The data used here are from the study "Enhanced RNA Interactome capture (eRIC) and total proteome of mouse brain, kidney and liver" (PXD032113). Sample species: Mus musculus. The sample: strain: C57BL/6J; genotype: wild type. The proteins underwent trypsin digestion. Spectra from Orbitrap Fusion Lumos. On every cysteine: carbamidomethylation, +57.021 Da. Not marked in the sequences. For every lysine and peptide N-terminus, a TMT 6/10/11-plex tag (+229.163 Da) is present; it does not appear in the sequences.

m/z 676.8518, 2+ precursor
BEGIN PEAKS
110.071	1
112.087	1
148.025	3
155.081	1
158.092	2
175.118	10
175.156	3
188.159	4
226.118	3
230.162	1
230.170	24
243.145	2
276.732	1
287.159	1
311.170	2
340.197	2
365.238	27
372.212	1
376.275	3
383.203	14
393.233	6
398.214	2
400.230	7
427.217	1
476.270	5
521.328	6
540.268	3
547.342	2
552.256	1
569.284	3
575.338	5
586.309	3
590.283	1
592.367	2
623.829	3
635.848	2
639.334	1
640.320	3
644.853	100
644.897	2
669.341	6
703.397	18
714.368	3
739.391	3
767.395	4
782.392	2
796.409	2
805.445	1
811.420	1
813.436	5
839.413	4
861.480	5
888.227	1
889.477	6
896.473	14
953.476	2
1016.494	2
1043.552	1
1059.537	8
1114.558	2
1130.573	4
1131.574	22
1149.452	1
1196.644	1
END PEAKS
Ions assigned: y1 = 175.118, y4 = 400.230, y5 = 586.309, y6 = 714.368, y7 = 813.436, b1 = 393.233, b2 = 540.268, b3 = 639.334, b4 = 767.395, b5 = 953.476, y1-17 = 158.092, y4-17 = 383.203, y5-17 = 569.284, y7-17 = 796.409, y8-64 = 896.473, b2-64 = 476.270, b3-64 = 575.338, b4-64 = 703.397, b5-64 = 889.477, b7-64 = 1043.552, a1 = 365.238, precursor-64(2+) = 644.853, int(PGA) = 226.118, imm(R-17) = 112.087, cleaved tag = 230.170
Peptide call: YM(ox)VQWPGAR
Match confidence: 99%
PTMs: oxidation on M2
Elemental formula: C59[13C]4H94N15[15N]O15S
Precursor mass error: -1.4 ppm
Explained intensity: 70%
Backbone bonds with an ion: 6 of 8
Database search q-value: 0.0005
From protein: Constitutive coactivator of PPAR-gamma-like protein 1 (FAM120A, Q6A0A9)
Position in protein: 719-727
Taxon: Mus musculus
Observed mass: 1351.689 Da
Order not shown by the fragments: P6-A8